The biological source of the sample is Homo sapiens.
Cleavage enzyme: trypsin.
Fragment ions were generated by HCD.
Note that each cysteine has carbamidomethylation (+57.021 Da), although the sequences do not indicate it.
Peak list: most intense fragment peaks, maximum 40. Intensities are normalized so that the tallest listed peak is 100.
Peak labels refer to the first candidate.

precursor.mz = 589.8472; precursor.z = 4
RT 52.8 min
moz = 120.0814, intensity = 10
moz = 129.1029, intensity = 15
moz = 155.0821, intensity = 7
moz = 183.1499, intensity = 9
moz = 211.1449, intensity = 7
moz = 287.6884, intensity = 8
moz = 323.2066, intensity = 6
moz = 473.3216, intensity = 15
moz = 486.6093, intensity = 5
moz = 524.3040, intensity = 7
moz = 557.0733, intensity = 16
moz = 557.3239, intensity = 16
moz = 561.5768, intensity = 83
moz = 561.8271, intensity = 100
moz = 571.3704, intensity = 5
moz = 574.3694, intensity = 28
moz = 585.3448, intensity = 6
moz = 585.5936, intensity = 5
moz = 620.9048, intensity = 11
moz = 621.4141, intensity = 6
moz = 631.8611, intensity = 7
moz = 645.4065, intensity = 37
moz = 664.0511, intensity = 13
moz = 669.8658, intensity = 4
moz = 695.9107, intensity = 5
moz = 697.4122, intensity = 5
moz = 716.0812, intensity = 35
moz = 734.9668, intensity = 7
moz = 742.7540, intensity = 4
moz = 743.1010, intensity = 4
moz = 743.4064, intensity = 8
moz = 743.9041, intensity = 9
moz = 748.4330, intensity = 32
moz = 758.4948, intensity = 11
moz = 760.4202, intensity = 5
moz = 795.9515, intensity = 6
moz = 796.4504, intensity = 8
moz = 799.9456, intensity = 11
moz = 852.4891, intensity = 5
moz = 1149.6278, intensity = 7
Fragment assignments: y(4) 473.3216, y(5) +T 574.3694, y(5)(2+) 287.6884, y(6) +A 645.4065, y(6)(2+) 323.2066, y(7) +L 758.4948, y(10) +DEF 1149.6278, y(11)(2+) +I 631.8611, y(12)(2+) +K 695.9107, y(14)(2+) +AE 795.9515, y(15)(2+) +I 852.4891, y(18)(3+) +GTK 664.0511, y(20)(3+) +GV 716.0812, y(21)(3+) +P 748.4330, y(21)(4+) 561.5768, b(2) +LP 211.1449, b(15)(2+) 799.9456, a(2) 183.1499, precursor-H2O(4+) 585.3448, precursor-NH3(4+) 585.5936, int(PG) 155.0821, Imm-F 120.0814, y(21)(4+)+i 561.8271, y(14)(2+)+i 796.4504
Call: LPGVGTKIAEKIDEFLATGKLR [0.99]
Modified residues: none
Formula: C107H182N28O31
Error: +3.0 ppm
Bonds covered: 12 of 21
Measured neutral mass: 2355.360 Da